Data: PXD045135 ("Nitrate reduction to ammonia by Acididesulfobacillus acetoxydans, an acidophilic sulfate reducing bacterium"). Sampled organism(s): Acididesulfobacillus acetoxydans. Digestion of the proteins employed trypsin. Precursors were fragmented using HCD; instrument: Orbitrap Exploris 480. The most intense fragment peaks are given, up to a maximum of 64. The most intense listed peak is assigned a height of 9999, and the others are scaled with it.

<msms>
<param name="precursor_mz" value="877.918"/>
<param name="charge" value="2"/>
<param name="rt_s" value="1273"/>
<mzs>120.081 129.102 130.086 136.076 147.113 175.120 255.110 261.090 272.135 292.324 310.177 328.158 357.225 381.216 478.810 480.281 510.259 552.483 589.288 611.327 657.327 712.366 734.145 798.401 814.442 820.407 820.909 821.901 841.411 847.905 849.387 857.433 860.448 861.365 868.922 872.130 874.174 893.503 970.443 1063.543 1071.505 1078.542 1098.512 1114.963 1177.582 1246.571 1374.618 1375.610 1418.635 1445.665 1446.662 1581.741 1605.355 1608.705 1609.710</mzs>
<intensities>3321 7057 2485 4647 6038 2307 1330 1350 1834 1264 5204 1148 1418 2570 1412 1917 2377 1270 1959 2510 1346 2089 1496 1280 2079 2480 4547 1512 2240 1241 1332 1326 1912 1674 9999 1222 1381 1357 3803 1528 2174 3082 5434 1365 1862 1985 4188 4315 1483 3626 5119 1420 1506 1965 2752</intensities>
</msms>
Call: DRLPTEEEQFEAYK
Estimated confidence: firm
Chemical formula: C77H115N19O28
Explained intensity: 59%
Cleavages seen: 10 of 13
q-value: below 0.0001
Source protein: Phosphoenolpyruvate-protein phosphotransferase (DEACI_0757, A0A8S0XV93)
Location: 300-313
Species: Acididesulfobacillus acetoxydans
Precursor neutral mass: 1753.821 Da
Fragment annotation:
ion	m/z
y1+	147.113
y2+	310.177
y3+	381.216
y4+	510.259
y5+	657.327
y13++	820.407
b2+	272.135
b6+	712.366
b7+	841.411
b8+	970.443
b9+	1098.512
b11+	1374.618
b12+	1445.665
y1-H2O+	129.102
y1-NH3+	130.086
b2-NH3+	255.110
a3+	357.225
prec-H2O++	868.922
imm F	120.081
imm Y	136.076
y13++ 13C	820.909
b12+ 13C	1446.662